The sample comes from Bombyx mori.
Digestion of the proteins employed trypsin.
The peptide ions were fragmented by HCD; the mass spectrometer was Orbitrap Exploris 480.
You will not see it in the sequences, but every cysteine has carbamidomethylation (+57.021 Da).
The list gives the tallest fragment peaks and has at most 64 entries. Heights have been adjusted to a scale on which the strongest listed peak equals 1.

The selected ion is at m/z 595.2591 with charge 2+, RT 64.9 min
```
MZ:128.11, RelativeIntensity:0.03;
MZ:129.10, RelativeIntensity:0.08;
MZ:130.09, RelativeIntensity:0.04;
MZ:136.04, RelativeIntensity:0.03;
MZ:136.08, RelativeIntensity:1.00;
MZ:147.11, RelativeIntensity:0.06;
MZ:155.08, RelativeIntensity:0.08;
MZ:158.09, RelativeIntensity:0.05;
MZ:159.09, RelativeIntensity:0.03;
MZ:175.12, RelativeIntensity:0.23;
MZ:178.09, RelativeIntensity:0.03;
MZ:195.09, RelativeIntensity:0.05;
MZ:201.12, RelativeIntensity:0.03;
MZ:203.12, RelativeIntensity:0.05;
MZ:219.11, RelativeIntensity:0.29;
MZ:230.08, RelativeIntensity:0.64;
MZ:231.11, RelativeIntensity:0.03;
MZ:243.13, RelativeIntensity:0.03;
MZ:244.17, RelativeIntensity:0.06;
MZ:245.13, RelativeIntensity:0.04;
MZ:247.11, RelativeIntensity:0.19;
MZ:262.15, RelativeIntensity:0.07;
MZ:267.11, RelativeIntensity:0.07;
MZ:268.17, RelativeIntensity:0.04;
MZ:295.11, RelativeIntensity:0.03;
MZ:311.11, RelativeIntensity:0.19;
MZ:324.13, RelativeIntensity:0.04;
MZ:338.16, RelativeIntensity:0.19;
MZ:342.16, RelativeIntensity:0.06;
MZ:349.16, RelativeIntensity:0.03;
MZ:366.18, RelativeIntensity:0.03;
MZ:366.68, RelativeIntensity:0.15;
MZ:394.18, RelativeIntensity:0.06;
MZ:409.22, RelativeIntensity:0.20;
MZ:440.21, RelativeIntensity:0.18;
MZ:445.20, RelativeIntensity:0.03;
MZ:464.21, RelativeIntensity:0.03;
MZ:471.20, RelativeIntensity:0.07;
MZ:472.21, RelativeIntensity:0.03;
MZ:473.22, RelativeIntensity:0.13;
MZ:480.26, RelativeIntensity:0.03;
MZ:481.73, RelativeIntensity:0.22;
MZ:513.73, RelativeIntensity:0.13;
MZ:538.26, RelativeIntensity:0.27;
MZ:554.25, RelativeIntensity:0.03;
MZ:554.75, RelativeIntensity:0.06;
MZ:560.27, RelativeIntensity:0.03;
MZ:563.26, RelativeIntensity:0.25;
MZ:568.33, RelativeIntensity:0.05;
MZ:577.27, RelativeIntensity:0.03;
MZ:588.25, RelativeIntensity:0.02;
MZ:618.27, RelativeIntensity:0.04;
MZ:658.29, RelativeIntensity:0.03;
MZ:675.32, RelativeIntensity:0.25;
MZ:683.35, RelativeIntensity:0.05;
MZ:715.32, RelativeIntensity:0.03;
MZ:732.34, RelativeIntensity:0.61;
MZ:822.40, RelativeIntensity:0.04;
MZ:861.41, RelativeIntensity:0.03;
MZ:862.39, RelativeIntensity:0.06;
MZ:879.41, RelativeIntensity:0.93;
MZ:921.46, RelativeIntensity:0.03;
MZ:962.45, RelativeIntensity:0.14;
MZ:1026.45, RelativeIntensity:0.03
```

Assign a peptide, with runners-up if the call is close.
YM[Oxidation]FGHEFSR
Assignment confidence: 99%

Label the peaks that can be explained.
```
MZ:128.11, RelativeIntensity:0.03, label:unknown;
MZ:129.10, RelativeIntensity:0.08, label:unknown;
MZ:130.09, RelativeIntensity:0.04, label:unknown;
MZ:136.04, RelativeIntensity:0.03, label:unknown;
MZ:136.08, RelativeIntensity:1.00, label:imm(Y);
MZ:147.11, RelativeIntensity:0.06, label:unknown;
MZ:155.08, RelativeIntensity:0.08, label:unknown;
MZ:158.09, RelativeIntensity:0.05, label:y1-NH3+;
MZ:159.09, RelativeIntensity:0.03, label:unknown;
MZ:175.12, RelativeIntensity:0.23, label:y1+;
MZ:178.09, RelativeIntensity:0.03, label:unknown;
MZ:195.09, RelativeIntensity:0.05, label:internal GH;
MZ:201.12, RelativeIntensity:0.03, label:unknown;
MZ:203.12, RelativeIntensity:0.05, label:unknown;
MZ:219.11, RelativeIntensity:0.29, label:unknown;
MZ:230.08, RelativeIntensity:0.64, label:unknown;
MZ:231.11, RelativeIntensity:0.03, label:unknown;
MZ:243.13, RelativeIntensity:0.03, label:unknown;
MZ:244.17, RelativeIntensity:0.06, label:unknown;
MZ:245.13, RelativeIntensity:0.04, label:y2-NH3+;
MZ:247.11, RelativeIntensity:0.19, label:b2-CH4SO+;
MZ:262.15, RelativeIntensity:0.07, label:y2+;
MZ:267.11, RelativeIntensity:0.07, label:unknown;
MZ:268.17, RelativeIntensity:0.04, label:unknown;
MZ:295.11, RelativeIntensity:0.03, label:internal M[Oxidation]F;
MZ:311.11, RelativeIntensity:0.19, label:b2+;
MZ:324.13, RelativeIntensity:0.04, label:internal GHE;
MZ:338.16, RelativeIntensity:0.19, label:y5++;
MZ:342.16, RelativeIntensity:0.06, label:internal FGH;
MZ:349.16, RelativeIntensity:0.03, label:unknown;
MZ:366.18, RelativeIntensity:0.03, label:unknown;
MZ:366.68, RelativeIntensity:0.15, label:y6++;
MZ:394.18, RelativeIntensity:0.06, label:b3-CH4SO+;
MZ:409.22, RelativeIntensity:0.20, label:y3+;
MZ:440.21, RelativeIntensity:0.18, label:y7++;
MZ:445.20, RelativeIntensity:0.03, label:unknown;
MZ:464.21, RelativeIntensity:0.03, label:unknown;
MZ:471.20, RelativeIntensity:0.07, label:internal FGHE;
MZ:472.21, RelativeIntensity:0.03, label:unknown;
MZ:473.22, RelativeIntensity:0.13, label:unknown;
MZ:480.26, RelativeIntensity:0.03, label:unknown;
MZ:481.73, RelativeIntensity:0.22, label:y8-CH4SO++;
MZ:513.73, RelativeIntensity:0.13, label:y8++;
MZ:538.26, RelativeIntensity:0.27, label:y4+;
MZ:554.25, RelativeIntensity:0.03, label:unknown;
MZ:554.75, RelativeIntensity:0.06, label:unknown;
MZ:560.27, RelativeIntensity:0.03, label:unknown;
MZ:563.26, RelativeIntensity:0.25, label:p-CH4SO++;
MZ:568.33, RelativeIntensity:0.05, label:unknown;
MZ:577.27, RelativeIntensity:0.03, label:unknown;
MZ:588.25, RelativeIntensity:0.02, label:unknown;
MZ:618.27, RelativeIntensity:0.04, label:unknown;
MZ:658.29, RelativeIntensity:0.03, label:y5-NH3+;
MZ:675.32, RelativeIntensity:0.25, label:y5+;
MZ:683.35, RelativeIntensity:0.05, label:unknown;
MZ:715.32, RelativeIntensity:0.03, label:y6-NH3+;
MZ:732.34, RelativeIntensity:0.61, label:y6+;
MZ:822.40, RelativeIntensity:0.04, label:unknown;
MZ:861.41, RelativeIntensity:0.03, label:y7-H2O+;
MZ:862.39, RelativeIntensity:0.06, label:y7-NH3+;
MZ:879.41, RelativeIntensity:0.93, label:y7+;
MZ:921.46, RelativeIntensity:0.03, label:unknown;
MZ:962.45, RelativeIntensity:0.14, label:y8-CH4SO+;
MZ:1026.45, RelativeIntensity:0.03, label:y8+
```

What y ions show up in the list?
y1, y2, y3, y4, y5, y6, y7 and y8.

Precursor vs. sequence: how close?
Theoretical m/z 595.2584; mass error +1.2 ppm.